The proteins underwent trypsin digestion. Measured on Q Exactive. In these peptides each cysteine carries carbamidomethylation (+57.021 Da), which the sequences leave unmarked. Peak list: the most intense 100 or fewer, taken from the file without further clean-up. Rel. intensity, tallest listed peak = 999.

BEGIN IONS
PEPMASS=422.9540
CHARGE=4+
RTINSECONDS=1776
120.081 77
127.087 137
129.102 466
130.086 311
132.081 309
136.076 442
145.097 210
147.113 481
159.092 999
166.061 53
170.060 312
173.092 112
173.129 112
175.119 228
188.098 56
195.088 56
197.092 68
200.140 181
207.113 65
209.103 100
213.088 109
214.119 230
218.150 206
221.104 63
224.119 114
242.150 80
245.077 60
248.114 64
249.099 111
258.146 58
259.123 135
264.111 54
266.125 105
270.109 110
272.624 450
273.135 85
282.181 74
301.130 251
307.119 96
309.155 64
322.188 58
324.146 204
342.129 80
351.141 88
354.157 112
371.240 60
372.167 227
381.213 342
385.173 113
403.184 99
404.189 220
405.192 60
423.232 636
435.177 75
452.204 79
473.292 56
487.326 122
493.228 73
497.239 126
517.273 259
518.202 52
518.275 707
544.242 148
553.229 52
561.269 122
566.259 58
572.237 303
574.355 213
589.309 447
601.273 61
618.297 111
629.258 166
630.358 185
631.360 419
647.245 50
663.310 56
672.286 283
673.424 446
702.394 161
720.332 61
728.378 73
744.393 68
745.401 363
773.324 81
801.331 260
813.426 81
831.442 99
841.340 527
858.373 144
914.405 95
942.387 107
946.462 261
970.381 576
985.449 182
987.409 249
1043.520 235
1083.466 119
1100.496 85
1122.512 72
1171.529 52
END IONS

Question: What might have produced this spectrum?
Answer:
1. WHQHGPDELAHYAK - almost certain, 99%

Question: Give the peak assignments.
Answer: 147.113 [y1], 218.150 [y2], 381.213 [y3], 518.275 [y4], 589.309 [y5], 702.394 [y6], 831.442 [y7], 946.462 [y8], 1043.520 [y9], 324.146 [b2], 452.204 [b3], 197.092 [b4+++], 987.409 [b8], 1100.496 [b9], 1171.529 [b10], 129.102 [y1-H2O], 130.086 [y1-NH3], 200.140 [y2-H2O], 813.426 [y7-H2O], 435.177 [b3-NH3], 572.237 [b4-NH3], 629.258 [b5-NH3], 841.340 [b7-NH3], 970.381 [b8-NH3], 1083.466 [b9-NH3], 195.088 [int(HG)], 209.103 [int(AH)], 213.088 [int(PD)], 245.077 [int(DE)], 266.125 [int(HQ)], 270.109 [int(GPD)], 273.135 [int(HY-CO)], 301.130 [int(HY)], 322.188 [int(LAH)], 342.129 [int(PDE)], 372.167 [int(AHY)], 403.184 [int(HQH)], 663.310 [int(PDELAH)], 136.076 [imm. Y], 159.092 [imm. W]